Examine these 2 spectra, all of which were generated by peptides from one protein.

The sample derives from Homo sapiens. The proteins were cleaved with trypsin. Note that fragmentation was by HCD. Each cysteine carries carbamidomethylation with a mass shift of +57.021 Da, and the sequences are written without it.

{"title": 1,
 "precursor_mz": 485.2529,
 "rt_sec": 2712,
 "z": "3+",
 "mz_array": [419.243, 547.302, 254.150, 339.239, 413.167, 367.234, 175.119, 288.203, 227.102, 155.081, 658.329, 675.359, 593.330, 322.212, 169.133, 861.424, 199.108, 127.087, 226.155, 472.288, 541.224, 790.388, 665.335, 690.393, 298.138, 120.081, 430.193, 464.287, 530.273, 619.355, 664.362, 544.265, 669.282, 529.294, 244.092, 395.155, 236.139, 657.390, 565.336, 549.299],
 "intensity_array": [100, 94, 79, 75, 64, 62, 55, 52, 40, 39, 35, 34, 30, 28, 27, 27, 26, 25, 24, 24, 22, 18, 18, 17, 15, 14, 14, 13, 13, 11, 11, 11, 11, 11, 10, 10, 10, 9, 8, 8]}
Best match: GPVLPEADQQMLR
Match probability: 0.99
Alternatives: none found
What each peak is:
| m/z | ion |
|---|---|
| 175.119 | y1 |
| 288.203 | y2 |
| 419.243 | y3 |
| 547.302 | y4 |
| 675.359 | y5 |
| 790.388 | y6 |
| 861.424 | y7 |
| 544.265 | y9 2+ |
| 155.081 | b2 |
| 254.150 | b3 |
| 367.234 | b4 |
| 464.287 | b5 |
| 593.330 | b6 |
| 664.362 | b7 |
| 529.294 | y4-H2O |
| 530.273 | y4-NH3 |
| 658.329 | y5-NH3 |
| 236.139 | b3-H2O |
| 127.087 | a2 |
| 226.155 | a3 |
| 339.239 | a4 |
| 565.336 | a6 |
| 199.108 | internal PE-CO |
| 227.102 | internal PE |
| 244.092 | internal DQ |
| 298.138 | internal PEA |
| 413.167 | internal PEAD |
| 541.224 | internal PEADQ |
| 669.282 | internal PEADQQ |

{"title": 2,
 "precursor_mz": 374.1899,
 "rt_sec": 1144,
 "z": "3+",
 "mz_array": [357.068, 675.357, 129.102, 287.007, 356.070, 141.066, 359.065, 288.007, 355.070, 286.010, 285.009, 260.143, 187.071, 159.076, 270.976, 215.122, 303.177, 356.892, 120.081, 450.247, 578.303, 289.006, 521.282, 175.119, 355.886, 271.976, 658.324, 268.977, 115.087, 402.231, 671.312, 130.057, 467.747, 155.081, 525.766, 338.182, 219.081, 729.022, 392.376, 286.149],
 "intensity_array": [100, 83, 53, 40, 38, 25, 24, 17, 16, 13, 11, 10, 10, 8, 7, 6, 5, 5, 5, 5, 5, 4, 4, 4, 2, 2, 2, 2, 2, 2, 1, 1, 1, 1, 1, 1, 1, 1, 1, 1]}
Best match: ADMKPGAFQR
Match probability: 0.99
Alternatives: none found
What each peak is:
| m/z | ion |
|---|---|
| 175.119 | y1 |
| 303.177 | y2 |
| 450.247 | y3 |
| 521.282 | y4 |
| 578.303 | y5 |
| 675.357 | y6 |
| 338.182 | y6 2+ |
| 402.231 | y7 2+ |
| 467.747 | y8 2+ |
| 187.071 | b2 |
| 671.312 | b7 |
| 286.149 | y2-NH3 |
| 658.324 | y6-NH3 |
| 159.076 | a2 |
| 120.081 | immonium F |

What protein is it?
Autophagy-related protein 2 homolog B (ATG2B, Q96BY7).